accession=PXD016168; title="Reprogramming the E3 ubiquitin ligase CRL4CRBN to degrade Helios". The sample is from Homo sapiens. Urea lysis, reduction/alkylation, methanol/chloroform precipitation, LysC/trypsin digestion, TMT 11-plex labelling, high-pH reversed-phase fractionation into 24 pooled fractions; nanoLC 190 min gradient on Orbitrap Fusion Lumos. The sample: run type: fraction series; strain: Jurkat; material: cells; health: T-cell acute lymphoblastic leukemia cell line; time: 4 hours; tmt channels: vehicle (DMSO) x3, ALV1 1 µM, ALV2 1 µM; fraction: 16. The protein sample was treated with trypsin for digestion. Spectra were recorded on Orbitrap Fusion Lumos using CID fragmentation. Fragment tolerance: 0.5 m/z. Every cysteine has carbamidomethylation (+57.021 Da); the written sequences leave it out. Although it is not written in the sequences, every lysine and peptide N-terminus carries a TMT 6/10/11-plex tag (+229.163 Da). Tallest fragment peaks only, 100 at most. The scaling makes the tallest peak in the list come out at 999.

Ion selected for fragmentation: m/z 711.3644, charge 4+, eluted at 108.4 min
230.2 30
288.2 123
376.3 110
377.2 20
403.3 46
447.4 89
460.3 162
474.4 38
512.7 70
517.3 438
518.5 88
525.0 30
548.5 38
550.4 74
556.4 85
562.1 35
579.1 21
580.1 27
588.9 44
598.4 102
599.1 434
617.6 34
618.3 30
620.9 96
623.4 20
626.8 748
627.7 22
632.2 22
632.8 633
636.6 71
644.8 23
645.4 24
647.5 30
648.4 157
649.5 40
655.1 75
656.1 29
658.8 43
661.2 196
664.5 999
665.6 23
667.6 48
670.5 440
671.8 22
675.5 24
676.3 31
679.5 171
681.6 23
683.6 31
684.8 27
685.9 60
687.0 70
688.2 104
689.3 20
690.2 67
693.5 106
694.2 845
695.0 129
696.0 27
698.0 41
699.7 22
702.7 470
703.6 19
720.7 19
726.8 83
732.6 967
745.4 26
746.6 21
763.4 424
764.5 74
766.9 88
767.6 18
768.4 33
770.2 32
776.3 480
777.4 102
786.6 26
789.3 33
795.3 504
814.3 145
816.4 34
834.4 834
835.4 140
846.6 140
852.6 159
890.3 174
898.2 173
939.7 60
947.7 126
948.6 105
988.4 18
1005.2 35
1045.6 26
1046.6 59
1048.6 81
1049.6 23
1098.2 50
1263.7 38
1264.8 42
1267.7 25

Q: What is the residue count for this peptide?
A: It contains 24 residues.

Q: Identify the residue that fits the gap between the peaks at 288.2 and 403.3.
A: The observed gap, 115.1, agrees with the residue mass of aspartate (D), 115.0.

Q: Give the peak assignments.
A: y2 +LR (288.2), y3 +D (403.3), y4 +G (460.3), y5 +G (517.3), y6 +M (648.4), y7 +D (763.4), y8 +A (834.4), y9 +L (947.7), y10 +T (1048.6), y11++ +Q (588.9), y12++ +L (645.4), b13+++ (556.4), b14++ +Q (898.2), b14+++ (599.1), b15+++ +T (632.8), b16++ +L (1005.2), b16+++ (670.5), b17+++ +A (694.2), b18++ +D (1098.2), b18+++ (732.6), b19+++ +M (776.3), b20+++ +G (795.3), b21+++ +G (814.3), b22+++ +D (852.6), b23+++ +L (890.3), y7-H2O (745.4), y8-H2O (816.4), y5 M+1 (518.5), y6 M+1 (649.5), y7 M+1 (764.5), y8 M+1 (835.4), y10 M+1 (1049.6)

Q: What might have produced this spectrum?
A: TLAAHDRDNQTTLQTLADMGGDLR
Assignment confidence: 99%

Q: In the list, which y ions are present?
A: y2, y3, y4, y5, y6, y7, y8, y9, y10, y11 and y12.